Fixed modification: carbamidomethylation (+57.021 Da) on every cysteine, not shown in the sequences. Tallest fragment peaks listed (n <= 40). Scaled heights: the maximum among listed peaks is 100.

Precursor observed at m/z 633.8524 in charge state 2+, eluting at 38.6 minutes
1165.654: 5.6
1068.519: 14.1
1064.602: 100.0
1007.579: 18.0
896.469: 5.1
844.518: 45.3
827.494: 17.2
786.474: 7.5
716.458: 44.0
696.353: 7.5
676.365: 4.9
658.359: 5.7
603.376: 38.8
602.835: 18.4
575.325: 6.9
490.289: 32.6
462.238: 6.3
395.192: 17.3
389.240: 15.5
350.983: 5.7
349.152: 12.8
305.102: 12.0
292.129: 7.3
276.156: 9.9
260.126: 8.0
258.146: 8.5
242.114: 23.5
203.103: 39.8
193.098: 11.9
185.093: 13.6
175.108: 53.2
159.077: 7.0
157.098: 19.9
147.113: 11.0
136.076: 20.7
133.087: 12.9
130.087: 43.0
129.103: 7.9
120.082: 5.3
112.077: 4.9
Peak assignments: 129.103 y1-18; 130.087 y1-17; 136.076 Y immonium; 147.113 y1; 159.077 internal TG; 175.108 a2; 185.093 b2-18; 203.103 b2; 242.114 b3-18; 258.146 y2-18; 260.126 b3; 276.156 y2; 292.129 internal YQ; 349.152 internal GYQ; 389.240 y3; 462.238 internal GYQI; 490.289 y4; 603.376 y5; 716.458 y6; 827.494 y7-17; 844.518 y7; 1007.579 y8; 1064.602 y9; 1165.654 y10
Putative peptide: TTGYQILTLEK
Confidence: 0.99
Other possibilities: none close
Molecular formula: C57H95N13O19
Mass error: +2.8 ppm
Matched intensity: 79%
From protein: Germ cell-less protein-like 1 (GMCL1, Q96IK5)
Location: 472-482
Taxon: Homo sapiens
Observed mass: 1265.690 Da
Order not shown by the fragments: none

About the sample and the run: The sample was prepared from Homo sapiens. Cleavage enzyme: trypsin. The technique used to fragment the peptides was HCD.